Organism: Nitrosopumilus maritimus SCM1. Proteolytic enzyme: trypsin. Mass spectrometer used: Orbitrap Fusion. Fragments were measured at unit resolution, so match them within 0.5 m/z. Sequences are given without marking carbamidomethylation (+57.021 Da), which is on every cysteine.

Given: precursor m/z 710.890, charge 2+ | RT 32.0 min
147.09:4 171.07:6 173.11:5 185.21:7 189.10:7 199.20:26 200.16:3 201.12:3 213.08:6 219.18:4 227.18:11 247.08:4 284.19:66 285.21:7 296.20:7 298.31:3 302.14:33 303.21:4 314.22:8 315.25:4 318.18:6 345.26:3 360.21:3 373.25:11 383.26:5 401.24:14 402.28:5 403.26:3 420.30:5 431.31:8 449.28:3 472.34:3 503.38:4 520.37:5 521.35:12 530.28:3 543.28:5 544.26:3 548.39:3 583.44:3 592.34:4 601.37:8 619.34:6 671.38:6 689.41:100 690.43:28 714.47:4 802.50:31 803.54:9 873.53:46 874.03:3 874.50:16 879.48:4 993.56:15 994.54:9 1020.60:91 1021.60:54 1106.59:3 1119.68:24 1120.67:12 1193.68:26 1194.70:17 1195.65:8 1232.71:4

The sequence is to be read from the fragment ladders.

Since the precursor at m/z 710.890 has charge 2+, its neutral mass is 1419.765 Da.

Here is the y series, read from the C-terminus and starting from water plus a proton (19.018):
y1 147.09: +128.07 = K/Q
y? 420.30: +273.21 = a gap, perhaps C(+57.02) + L/I, or S + W
y? 521.35: +101.05 = T
y? 592.34: +70.99 = A
y? 689.41: +97.07 = P
y? 802.50: +113.09 = L/I
y? 873.53: +71.03 = A
y? 1020.60: +147.07 = F
y? 1119.68: +99.08 = V
y? 1232.71: +113.03 = L/I
From the last y ion to the whole peptide (MH+): 188.06 = a gap, perhaps G + M, or S + T

b series | from N-terminus | start H+ (1.007):
b2 189.10: +188.09 = a gap, perhaps G + M, or S + T
b3 302.14: +113.04 = L/I
b4 401.24: +99.10 = V
b5 548.39: +147.15 = F
b6 619.34: +70.95 = A

Reading, N- to C-terminus: {188.09}LVFALPAT{273.21}(K/Q) (unresolved stretches are given as masses). Read L as L or I.

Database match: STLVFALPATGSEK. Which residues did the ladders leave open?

188.09 = ST (calculated 188.080)
273.21 = GSE (calculated 273.096)
Peptide mass: 1419.761 Da (calculated).

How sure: 99%
Fragment annotation: 147.09 is y_1 | 420.30 is y_4 | 521.35 is y_5 | 592.34 is y_6 | 689.41 is y_7 | 802.50 is y_8 | 873.53 is y_9 | 1020.60 is y_10 | 1119.68 is y_11 | 1232.71 is y_12 | 189.10 is b_2 | 302.14 is b_3 | 401.24 is b_4 | 548.39 is b_5 | 619.34 is b_6 | 503.38 is y_5-H2O | 671.38 is y_7-H2O | 171.07 is b_2-H2O | 284.19 is b_3-H2O | 383.26 is b_4-H2O | 530.28 is b_5-H2O | 601.37 is b_6-H2O | 714.47 is b_7-H2O | 373.25 is a_4 | 520.37 is a_5 | 690.43 is y_7 13C | 803.54 is y_8 13C | 1021.60 is y_10 13C | 1120.67 is y_11 13C